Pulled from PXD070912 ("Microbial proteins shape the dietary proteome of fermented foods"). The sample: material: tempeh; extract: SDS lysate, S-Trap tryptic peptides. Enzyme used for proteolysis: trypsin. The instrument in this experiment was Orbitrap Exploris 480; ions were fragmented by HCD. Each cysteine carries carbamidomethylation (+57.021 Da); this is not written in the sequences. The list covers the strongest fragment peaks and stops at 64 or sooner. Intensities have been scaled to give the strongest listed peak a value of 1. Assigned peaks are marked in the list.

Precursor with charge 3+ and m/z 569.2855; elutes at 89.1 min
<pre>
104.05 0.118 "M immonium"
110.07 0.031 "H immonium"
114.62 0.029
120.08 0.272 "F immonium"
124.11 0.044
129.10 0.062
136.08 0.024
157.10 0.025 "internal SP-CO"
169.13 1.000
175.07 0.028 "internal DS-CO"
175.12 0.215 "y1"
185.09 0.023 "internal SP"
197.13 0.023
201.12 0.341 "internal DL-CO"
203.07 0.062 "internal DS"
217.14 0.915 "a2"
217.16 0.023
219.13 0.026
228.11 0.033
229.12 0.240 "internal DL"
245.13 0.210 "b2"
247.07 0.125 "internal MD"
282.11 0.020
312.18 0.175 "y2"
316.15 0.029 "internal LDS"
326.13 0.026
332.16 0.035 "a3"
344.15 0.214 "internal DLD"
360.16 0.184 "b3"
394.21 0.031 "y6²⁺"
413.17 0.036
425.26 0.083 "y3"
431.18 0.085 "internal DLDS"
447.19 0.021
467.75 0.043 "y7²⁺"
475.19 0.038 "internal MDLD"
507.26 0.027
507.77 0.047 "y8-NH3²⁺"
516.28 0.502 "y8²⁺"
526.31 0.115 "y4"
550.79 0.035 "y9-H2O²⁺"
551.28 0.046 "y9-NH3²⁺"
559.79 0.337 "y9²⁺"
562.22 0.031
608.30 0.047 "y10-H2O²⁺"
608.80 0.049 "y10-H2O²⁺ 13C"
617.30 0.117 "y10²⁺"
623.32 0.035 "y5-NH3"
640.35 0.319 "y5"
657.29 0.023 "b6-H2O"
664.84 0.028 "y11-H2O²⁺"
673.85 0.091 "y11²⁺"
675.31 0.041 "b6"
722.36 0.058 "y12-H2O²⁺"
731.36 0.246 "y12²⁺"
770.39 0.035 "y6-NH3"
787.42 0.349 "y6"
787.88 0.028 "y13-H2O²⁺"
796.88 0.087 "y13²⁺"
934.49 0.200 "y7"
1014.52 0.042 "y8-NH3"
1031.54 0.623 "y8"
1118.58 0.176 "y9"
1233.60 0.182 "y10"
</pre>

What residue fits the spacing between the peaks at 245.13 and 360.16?
The separation is 115.03, consistent with aspartate (D) at residue mass 115.03.

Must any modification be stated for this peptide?
No, none to report.

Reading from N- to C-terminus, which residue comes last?
R (arginine).

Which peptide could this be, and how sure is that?
LMDLDSPFFNTLHR (99%)

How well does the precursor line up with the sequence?
Expected m/z 569.2837; deviation +3.1 ppm.

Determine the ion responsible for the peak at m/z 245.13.
The peak at m/z 245.13 is b2: the first 2 residues (LM), charge 1+.

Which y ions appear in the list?
y1, y2, y3, y4, y5, y6, y7, y8, y9, y10, y11, y12 and y13.